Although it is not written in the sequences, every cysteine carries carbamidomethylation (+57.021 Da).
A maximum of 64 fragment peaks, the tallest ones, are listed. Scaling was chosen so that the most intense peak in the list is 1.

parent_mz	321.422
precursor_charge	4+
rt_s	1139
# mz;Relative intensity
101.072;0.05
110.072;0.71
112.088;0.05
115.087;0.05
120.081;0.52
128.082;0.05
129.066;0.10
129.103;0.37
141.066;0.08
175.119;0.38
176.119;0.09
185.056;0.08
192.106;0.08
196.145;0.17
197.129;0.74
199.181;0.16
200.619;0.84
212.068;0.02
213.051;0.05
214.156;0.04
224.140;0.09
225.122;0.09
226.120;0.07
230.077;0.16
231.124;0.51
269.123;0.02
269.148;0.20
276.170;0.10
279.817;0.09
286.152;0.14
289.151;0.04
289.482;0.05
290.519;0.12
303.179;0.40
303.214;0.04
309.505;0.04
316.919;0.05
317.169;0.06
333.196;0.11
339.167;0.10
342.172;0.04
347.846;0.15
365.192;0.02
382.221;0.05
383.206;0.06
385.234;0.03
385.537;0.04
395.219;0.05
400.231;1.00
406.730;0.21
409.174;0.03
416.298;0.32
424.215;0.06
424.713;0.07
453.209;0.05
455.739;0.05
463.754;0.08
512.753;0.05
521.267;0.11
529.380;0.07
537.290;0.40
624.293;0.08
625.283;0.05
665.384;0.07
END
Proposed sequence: QLDNFKHPQR
Confidence in the match: 99%
Molecular formula: C56H87N19O16; Monoisotopic mass: 1281.6578 Da; Share of listed intensity explained: 64%; Bond coverage: 9 of 9; Protein's organism: Homo sapiens; Order not shown by the fragments: none
Explained peaks:
y1	175.119
y2	303.179
y3	400.231
y3 2+	200.619
y4	537.290
y4 2+	269.148
y5	665.384
y5 2+	333.196
y6 2+	406.730
y7 2+	463.754
y7 3+	309.505
y8 2+	521.267
y8 3+	347.846
y9 3+	385.537
y2-NH3	286.152
y3-H2O	382.221
y3-NH3	383.206
y3-NH3 2+	192.106
y8-NH3 2+	512.753
b2-H2O	224.140
b2-NH3	225.122
b3-H2O	339.167
b4-H2O	453.209
a1	101.072
a2	214.156
parent-H2O 4+	316.919
parent-NH3 4+	317.169
int PQ	226.120
int DN	230.077
int FK	276.170
H immonium	110.072
R-NH3 immonium	112.088
F immonium	120.081

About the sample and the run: This one is from Homo sapiens. Recorded for this sample: treatment: SP1 motif DNA; method: label-free; digestion: trypsin and LysC. Enzyme: trypsin. Frag. method: HCD.